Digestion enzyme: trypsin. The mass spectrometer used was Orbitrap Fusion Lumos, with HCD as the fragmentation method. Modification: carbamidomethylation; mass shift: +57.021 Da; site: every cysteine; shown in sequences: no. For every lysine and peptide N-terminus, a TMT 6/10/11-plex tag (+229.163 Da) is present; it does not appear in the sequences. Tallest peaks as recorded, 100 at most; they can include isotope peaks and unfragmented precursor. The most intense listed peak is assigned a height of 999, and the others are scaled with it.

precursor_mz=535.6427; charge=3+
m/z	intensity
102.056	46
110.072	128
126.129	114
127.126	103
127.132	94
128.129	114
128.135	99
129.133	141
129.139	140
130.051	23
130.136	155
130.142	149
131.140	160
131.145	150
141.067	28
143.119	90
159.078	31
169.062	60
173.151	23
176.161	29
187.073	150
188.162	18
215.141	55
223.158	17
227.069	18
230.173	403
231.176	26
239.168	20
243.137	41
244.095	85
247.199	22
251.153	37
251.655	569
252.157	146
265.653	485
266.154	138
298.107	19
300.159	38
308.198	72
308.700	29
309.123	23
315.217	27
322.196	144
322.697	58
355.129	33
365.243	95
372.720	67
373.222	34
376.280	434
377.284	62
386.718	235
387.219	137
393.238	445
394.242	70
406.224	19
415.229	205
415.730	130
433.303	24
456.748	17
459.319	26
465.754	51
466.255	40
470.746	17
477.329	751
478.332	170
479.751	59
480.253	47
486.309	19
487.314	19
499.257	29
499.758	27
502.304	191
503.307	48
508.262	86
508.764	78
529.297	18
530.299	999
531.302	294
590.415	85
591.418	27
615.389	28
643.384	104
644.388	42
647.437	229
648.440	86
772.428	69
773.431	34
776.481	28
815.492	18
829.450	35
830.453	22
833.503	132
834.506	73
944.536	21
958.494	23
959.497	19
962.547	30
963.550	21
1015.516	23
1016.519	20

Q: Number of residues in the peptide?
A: It has 10 residues.

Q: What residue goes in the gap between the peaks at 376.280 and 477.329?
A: The gap equals 101.049 and corresponds to threonine (T), which has a residue mass of 101.048.

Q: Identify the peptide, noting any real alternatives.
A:
  YHLEGEGLTK, confident, 99%

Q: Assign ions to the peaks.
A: 102.056 = immonium E; 110.072 = immonium H; 126.129 = reporter; 127.126 = reporter; 127.132 = reporter; 128.129 = reporter; 128.135 = reporter; 129.133 = reporter; 129.139 = reporter; 130.136 = reporter; 130.142 = reporter; 131.140 = reporter; 131.145 = reporter; 159.078 = EG-CO internal; 169.062 = EG-H2O internal; 187.073 = EG internal; 215.141 = LT internal; 223.158 = HL-CO internal; 230.173 = cleaved tag; 231.176 = cleaved tag isotope; 239.168 = y2 2+; 243.137 = LE internal; 244.095 = GEG internal; 251.153 = HL internal; 265.653 = b2 2+; 266.154 = b2 2+ isotope; 300.159 = LEG internal; 315.217 = y4-H2O 2+; 322.196 = b3 2+; 322.697 = b3 2+ isotope; 365.243 = a1; 376.280 = y1; 377.284 = y1 isotope; 386.718 = b4 2+; 387.219 = b4 2+ isotope; 393.238 = b1; 394.242 = b1 isotope; 406.224 = b5-H2O 2+; 415.229 = b5 2+; 415.730 = b5 2+ isotope; 459.319 = y2-H2O; 470.746 = b6-H2O 2+; 477.329 = y2; 478.332 = y2 isotope; 479.751 = b6 2+; 480.253 = b6 2+ isotope; 499.257 = b7-H2O 2+; 499.758 = b7-H2O 2+ isotope; 502.304 = a2; 503.307 = a2 isotope; 508.262 = b7 2+; 508.764 = b7 2+ isotope; 530.299 = b2; 531.302 = b2 isotope; 590.415 = y3; 591.418 = y3 isotope; 615.389 = a3; 643.384 = b3; 644.388 = b3 isotope; 647.437 = y4; 648.440 = y4 isotope; 772.428 = b4; 773.431 = b4 isotope; 776.481 = y5; 815.492 = y6-H2O; 829.450 = b5; 830.453 = b5 isotope; 833.503 = y6; 834.506 = y6 isotope; 944.536 = y7-H2O; 958.494 = b6; 959.497 = b6 isotope; 962.547 = y7; 963.550 = y7 isotope; 1015.516 = b7; 1016.519 = b7 isotope